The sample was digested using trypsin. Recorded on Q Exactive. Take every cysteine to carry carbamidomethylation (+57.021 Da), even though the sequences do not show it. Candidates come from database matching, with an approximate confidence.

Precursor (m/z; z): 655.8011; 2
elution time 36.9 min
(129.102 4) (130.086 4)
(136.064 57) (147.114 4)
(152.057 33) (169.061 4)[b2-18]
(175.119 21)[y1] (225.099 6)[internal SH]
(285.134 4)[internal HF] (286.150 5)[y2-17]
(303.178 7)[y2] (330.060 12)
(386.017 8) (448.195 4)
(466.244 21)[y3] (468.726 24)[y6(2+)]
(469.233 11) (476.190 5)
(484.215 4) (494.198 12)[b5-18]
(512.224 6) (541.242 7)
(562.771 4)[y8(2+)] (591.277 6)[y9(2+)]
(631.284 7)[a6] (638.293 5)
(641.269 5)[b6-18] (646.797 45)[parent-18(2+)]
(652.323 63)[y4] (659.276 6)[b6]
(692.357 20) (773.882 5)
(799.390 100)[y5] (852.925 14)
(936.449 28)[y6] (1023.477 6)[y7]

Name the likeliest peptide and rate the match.
#1 EGTSHFWYQR (99%)